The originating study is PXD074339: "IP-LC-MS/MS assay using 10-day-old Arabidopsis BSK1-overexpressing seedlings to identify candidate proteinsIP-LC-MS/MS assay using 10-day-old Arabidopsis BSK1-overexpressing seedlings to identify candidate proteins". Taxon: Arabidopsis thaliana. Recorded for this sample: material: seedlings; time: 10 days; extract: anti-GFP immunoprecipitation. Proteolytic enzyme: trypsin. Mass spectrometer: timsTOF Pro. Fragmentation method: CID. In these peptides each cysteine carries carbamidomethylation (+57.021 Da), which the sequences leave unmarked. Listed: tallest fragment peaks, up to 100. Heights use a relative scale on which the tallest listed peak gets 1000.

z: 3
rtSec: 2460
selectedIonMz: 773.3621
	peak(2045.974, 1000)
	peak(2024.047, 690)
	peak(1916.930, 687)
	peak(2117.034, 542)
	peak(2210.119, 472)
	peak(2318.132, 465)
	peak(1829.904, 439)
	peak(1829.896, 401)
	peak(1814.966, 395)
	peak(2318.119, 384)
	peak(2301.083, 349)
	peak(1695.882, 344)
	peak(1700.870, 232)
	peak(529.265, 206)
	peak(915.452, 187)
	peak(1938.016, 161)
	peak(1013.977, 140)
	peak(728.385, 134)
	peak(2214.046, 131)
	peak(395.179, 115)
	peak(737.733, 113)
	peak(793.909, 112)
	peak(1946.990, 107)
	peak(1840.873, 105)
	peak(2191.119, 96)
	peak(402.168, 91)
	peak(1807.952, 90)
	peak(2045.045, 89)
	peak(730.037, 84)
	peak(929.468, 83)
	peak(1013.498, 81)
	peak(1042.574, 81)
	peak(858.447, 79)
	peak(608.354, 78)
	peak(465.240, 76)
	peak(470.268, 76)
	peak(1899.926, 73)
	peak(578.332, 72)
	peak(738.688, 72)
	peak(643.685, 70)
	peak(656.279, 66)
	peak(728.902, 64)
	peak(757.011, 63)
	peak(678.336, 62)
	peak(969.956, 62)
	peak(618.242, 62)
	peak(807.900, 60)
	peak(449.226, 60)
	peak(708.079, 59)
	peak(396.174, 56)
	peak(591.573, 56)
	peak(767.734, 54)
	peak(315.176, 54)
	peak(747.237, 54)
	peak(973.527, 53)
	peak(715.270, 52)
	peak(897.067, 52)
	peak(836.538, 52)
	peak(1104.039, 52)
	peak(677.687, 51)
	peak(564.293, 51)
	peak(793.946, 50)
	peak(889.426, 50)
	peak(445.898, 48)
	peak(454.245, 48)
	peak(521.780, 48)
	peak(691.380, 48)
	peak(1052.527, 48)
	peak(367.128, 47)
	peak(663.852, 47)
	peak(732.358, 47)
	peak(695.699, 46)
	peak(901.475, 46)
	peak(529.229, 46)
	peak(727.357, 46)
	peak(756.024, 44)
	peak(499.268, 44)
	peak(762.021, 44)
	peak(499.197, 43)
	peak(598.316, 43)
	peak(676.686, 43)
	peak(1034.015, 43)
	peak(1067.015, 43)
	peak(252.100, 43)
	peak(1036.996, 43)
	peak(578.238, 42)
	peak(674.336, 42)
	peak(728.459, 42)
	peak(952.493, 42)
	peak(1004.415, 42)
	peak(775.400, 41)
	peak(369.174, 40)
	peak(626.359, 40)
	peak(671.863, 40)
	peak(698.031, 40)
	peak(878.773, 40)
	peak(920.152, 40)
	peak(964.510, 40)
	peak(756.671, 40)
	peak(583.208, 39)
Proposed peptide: NSAESENMNWILANSKPCPR (90%)
PTMs: only the fixed ones
Share of listed intensity explained: 32%
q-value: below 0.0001
Peak labels: 402.168: b4 | 465.240: y8(2+) | 521.780: y9(2+) | 529.265: y4 | 618.242: b6 | 727.357: y6-17 | 728.385: y12(2+) | 793.909: y13(2+) | 915.452: y15(2+) | 929.468: y8 | 1700.870: y14 | 1829.896: y15 | 1916.930: y16 | 2045.974: y17 | 2117.034: y18